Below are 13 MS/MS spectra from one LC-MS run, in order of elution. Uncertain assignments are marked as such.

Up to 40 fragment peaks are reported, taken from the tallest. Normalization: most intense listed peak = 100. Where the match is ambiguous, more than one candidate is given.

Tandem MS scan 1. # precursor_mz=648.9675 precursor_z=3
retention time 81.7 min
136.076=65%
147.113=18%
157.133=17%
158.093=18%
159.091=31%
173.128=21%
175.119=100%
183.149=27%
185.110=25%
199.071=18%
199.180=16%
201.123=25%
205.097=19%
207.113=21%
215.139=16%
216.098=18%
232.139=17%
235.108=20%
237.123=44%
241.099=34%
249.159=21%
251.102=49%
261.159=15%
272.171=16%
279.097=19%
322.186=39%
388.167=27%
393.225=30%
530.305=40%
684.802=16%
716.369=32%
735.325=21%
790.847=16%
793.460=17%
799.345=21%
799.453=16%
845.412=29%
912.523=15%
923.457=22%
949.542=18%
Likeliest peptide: FSIQTMC[+57.0215]PIEGEGNIAR with a sodium ion in place of a proton (+21.982 Da) (unlocalised) - weak
Fragment annotation:
ion	m/z
y1	175.119
y5	530.305
y7	716.369
a2	207.113
y13^2	735.325
b2	235.108
y1-17	158.093
y14-17^2	790.847
y12^2	684.802

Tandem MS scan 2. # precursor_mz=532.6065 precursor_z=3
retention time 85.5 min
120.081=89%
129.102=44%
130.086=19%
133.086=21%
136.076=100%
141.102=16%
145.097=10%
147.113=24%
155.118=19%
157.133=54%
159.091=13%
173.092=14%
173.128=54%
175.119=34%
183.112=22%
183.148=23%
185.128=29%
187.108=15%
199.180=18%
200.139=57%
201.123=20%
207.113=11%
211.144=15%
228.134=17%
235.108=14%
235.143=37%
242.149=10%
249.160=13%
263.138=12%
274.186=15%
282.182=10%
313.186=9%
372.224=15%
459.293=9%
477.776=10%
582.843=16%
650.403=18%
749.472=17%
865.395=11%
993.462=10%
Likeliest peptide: NIYVLQELDNPGAK plus a sodium ion in place of a proton (+21.982 Da), site not determined - weak
Fragment annotation:
ion	m/z
imm. Y	136.076
a2	200.139
y1-18	129.102
y1	147.113
y2-17	201.123
y1-17	130.086
b2	228.134
y4	372.224
y8	865.395
y9	993.462

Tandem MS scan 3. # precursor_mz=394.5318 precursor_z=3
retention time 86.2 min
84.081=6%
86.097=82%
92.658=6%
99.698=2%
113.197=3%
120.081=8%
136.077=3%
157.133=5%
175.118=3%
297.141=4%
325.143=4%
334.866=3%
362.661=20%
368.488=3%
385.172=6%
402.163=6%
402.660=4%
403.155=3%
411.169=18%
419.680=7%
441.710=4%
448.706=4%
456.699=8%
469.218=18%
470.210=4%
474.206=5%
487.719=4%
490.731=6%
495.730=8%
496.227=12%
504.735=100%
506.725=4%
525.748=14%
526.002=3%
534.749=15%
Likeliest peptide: IRREQQSAR + a calcium ion in place of two protons (+37.947 Da) (site open) - strong
Organism: Homo sapiens
Fragment annotation:
ion	m/z
imm. L/I	86.097
y8^2	534.749
y8-18^2	525.748
b8-17^2	495.730
y7^2	456.699
b4^2	297.141
y1	175.118

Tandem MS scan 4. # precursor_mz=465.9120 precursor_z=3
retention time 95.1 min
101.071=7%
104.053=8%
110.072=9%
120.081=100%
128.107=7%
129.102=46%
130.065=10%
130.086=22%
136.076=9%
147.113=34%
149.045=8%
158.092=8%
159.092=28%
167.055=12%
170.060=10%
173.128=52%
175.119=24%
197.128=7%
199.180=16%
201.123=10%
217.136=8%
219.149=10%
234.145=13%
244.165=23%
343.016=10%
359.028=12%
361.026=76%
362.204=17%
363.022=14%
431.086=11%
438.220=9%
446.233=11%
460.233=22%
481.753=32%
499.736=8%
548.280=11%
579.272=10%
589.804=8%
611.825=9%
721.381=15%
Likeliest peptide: SIQLDGLVWGASK and a sodium ion in place of a proton (+21.982 Da), position not fixed by the fragments - strong
Organism: Homo sapiens
Fragment annotation:
ion	m/z
a2	173.128
y1-18	129.102
y1	147.113
imm. W	159.092
y1-17	130.086
precursor-17^3	460.233
y4	362.204
y2	234.145
y5	548.280
b2	201.123
b5	579.272
y11-17^2	589.804
imm. Q	101.071

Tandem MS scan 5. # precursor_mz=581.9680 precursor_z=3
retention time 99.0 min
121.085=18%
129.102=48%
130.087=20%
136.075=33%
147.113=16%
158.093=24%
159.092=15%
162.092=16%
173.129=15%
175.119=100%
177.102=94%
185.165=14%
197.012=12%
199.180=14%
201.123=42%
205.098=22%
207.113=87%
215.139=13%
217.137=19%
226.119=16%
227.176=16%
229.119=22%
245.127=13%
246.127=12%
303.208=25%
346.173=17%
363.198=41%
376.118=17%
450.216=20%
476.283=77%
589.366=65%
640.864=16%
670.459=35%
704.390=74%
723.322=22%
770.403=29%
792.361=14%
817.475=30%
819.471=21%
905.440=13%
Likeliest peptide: GFGSDKEAILDIITSR plus a sodium ion in place of a proton (+21.982 Da), site not determined - strong
Organism: Homo sapiens
Fragment annotation:
ion	m/z
y1	175.119
a2	177.102
y4	476.283
y6	704.390
y5	589.366
int(LD-28)	201.123
y3	363.198
y7	817.475
y14^2	770.403
y1-17	158.093
b2	205.098
int(LD)	229.119
y3-17	346.173
y11^2	640.864
int(IL)	227.176
int(IL-28)	199.180
y2-17	245.127
int(IT)	215.139

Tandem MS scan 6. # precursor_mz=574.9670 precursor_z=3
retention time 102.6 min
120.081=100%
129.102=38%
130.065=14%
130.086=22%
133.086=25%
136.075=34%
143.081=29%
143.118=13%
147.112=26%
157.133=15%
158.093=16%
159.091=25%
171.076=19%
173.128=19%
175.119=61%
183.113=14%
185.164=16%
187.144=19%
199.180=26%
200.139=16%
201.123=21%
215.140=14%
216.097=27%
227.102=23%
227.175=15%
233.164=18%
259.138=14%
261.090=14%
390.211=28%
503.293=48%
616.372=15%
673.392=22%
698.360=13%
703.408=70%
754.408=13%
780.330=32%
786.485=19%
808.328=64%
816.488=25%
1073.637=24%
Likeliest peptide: NTLC[+57.0215]APEVISLINTR + a sodium ion in place of a proton (+21.982 Da) (site open) - strong
Organism: Homo sapiens
Fragment annotation:
ion	m/z
y6	703.408
b7	808.328
y1	175.119
y4	503.293
a7	780.330
y3	390.211
b2	216.097
y7	816.488
y1-17	158.093
y5	616.372
y2-17	259.138

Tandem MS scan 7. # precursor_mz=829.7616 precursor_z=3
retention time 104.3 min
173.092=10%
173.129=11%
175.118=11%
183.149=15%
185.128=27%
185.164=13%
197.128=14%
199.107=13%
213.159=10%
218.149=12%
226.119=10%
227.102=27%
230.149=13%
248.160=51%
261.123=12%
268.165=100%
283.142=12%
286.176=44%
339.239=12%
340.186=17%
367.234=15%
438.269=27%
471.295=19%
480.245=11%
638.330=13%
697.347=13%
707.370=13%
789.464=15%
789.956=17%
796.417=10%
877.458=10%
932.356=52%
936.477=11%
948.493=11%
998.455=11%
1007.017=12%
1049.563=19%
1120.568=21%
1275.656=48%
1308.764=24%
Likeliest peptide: not identified

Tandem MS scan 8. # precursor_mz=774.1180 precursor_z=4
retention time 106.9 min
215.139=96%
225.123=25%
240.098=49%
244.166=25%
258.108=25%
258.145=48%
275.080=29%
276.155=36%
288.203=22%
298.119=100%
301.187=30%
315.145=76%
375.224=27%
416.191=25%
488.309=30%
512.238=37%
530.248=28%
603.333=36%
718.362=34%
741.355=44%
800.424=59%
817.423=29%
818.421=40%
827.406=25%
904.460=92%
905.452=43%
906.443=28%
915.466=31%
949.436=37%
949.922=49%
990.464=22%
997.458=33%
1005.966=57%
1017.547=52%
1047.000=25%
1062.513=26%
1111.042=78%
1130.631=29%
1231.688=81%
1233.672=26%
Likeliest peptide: no confident match

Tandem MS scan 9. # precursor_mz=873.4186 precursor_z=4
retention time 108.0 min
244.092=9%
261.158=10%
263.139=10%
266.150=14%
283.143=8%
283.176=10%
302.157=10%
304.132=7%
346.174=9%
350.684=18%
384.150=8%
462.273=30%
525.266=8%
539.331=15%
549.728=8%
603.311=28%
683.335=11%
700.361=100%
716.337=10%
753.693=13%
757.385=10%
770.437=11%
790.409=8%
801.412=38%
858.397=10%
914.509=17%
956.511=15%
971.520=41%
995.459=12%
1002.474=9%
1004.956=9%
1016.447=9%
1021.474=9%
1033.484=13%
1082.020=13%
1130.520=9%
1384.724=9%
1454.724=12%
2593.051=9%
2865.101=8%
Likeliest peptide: VYIEDDIKDNSNVSNNNGFIPPNETPEEAVR with an M+1 precursor - weak
Fragment annotation:
ion	m/z
y6	700.361
y7	801.412
y5	603.311
y6^2	350.684
y6-17	683.335
b2	263.139
y5^2	302.157

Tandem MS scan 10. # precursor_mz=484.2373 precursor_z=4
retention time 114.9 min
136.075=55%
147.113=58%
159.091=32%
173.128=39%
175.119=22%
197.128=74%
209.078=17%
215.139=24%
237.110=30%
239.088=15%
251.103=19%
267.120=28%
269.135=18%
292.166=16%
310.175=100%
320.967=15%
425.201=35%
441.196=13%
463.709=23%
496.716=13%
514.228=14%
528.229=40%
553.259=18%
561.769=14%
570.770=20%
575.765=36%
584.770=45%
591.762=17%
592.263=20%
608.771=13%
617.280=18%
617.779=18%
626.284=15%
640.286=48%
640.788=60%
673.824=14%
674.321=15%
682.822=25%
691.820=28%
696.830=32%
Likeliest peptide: EISLWFKPEELVDYK plus a calcium ion in place of two protons (+37.947 Da), site not determined - very weak
Fragment annotation:
ion	m/z
y2	310.175
b10-17^2	640.788
y1	147.113
imm. Y	136.075
b10-18^2	640.286
b9^2	584.770
b9-18^2	575.765
y3	425.201
imm. W	159.091
b11-18^2	696.830
y2-18	292.166

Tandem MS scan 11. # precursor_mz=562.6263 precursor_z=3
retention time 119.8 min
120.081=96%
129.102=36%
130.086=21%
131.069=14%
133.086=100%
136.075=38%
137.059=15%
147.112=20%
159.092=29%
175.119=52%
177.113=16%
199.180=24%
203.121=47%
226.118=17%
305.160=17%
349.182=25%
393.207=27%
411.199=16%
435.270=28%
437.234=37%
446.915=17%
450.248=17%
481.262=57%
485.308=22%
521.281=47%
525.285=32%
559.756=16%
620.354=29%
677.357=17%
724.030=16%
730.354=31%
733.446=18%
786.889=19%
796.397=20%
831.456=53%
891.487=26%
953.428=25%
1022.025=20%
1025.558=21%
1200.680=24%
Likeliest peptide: LLNNAFEELVAFQR with a sodium ion in place of a proton (+21.982 Da) (unlocalised) - strong
Organism: Homo sapiens
Fragment annotation:
ion	m/z
imm. F	120.081
y1	175.119
y4	521.281
y12^2	730.354
y5	620.354
b8	953.428
a2	199.180
y13^2	786.889
y6	733.446
y3	450.248

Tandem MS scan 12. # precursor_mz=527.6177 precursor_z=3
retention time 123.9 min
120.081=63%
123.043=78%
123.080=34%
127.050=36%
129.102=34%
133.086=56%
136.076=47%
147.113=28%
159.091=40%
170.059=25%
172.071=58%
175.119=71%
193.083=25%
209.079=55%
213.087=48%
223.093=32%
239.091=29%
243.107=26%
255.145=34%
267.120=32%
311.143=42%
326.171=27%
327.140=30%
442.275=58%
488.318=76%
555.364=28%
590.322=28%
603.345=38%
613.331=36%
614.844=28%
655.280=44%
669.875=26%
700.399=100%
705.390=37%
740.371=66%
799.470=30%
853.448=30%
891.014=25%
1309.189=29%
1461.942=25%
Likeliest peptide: not identified

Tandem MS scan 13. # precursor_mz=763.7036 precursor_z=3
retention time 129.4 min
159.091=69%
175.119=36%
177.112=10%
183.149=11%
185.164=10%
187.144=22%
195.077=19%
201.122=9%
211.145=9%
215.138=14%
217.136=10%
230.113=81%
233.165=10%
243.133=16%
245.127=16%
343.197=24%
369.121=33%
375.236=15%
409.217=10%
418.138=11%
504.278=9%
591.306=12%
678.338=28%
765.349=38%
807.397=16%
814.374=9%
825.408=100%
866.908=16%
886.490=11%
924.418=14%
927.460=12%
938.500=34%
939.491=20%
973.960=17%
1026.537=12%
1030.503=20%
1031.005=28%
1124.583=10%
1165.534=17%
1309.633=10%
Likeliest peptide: TQIVDC[+57.0215]AAVANWIFSSELSR + a sodium ion in place of a proton (+21.982 Da) (site open) - strong
Organism: Homo sapiens
Fragment annotation:
ion	m/z
y7	825.408
b2	230.113
imm. W	159.091
y1	175.119
y8	938.500
y18^2 isotope	1031.005
y6	678.338
b3	343.197
y18^2	1030.503
b11	1165.534
y17^2	973.960
y2-17	245.127
y7-18	807.397
int(EL)	243.133
y3	375.236
y16^2	924.418
int(EL-28)	215.138
y5	591.306
y11	1309.633
y9	1124.583
int(LS)	201.122
y4	504.278

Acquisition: The sample under study is from Homo sapiens. The study examines how protein kinase C stimulation by phorbol ester (PMA) drives differentiation of the MO3.13 human oligodendroglial cell line, using label-free shotgun proteomics. Only untreated control runs are present in this set. Recorded for this sample: strain: MO3.13 oligodendroglial cell line; material: cells; treatment: untreated control; medium: DMEM high glucose with 10% FBS. Proteins were cut into peptides with trypsin. Fragmentation by HCD; spectra measured on Q Exactive.